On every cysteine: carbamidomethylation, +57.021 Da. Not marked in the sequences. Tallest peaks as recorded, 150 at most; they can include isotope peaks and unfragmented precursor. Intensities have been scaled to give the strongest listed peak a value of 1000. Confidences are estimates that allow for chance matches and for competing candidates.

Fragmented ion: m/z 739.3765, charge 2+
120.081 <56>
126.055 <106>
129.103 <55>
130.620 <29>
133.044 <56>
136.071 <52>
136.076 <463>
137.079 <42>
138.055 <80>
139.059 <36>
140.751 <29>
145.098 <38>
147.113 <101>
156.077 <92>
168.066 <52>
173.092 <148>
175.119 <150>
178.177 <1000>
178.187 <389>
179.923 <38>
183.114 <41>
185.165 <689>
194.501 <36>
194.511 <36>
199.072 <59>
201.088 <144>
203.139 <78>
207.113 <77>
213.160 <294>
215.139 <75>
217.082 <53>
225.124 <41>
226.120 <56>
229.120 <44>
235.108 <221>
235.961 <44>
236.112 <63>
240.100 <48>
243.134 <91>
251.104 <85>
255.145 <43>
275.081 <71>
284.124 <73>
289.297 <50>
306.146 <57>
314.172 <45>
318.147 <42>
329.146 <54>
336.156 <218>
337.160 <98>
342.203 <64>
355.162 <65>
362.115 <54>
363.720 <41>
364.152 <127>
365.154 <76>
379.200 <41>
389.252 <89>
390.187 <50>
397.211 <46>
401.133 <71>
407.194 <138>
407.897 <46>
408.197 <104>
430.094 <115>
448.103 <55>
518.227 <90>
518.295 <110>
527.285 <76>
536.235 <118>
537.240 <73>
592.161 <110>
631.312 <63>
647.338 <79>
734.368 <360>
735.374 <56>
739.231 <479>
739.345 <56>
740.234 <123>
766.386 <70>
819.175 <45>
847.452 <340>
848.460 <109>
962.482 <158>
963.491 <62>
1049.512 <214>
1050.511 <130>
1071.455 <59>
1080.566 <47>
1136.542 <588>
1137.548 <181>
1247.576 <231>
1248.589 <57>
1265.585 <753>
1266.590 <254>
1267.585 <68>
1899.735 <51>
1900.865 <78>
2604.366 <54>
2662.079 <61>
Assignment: VIESSDLSEETIR - 99%
Molecular formula: C61H104N16O26 | Calculated monoisotopic mass: 1476.7308 Da | Share of listed intensity explained: 40% | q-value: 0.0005
Ions assigned:
  175.119 y1
  389.252 y3
  518.295 y4
  647.338 y5
  734.368 y6
  847.452 y7
  962.482 y8
  1049.512 y9
  1136.542 y10
  1265.585 y11
  213.160 b2
  342.203 b3
  1247.576 y11-H2O
  185.165 a2
  735.374 y6 isotope
  848.460 y7 isotope
  963.491 y8 isotope
  1050.511 y9 isotope
  1137.548 y10 isotope
  1248.589 y11-H2O isotope
  1266.590 y11 isotope
  1267.585 y11 2nd isotope

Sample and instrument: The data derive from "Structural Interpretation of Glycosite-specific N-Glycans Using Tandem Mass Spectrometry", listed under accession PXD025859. Proteins reduced (DTT), alkylated (iodoacetamide), trypsin digested twice, desalted on C18/HLB; intact glycopeptides enriched by Oasis MAX and/or ZIC-HILIC in different orders; some treated with exoglycosidases; LC-MS/MS on Orbitrap Fusion Lumos with stepped collision energy. The sample: organism: Mus musculus; material: brain; treatment: fucosidase. The peptides come from proteins digested with trypsin. The instrument was Orbitrap Fusion Lumos, and the fragmentation method was HCD.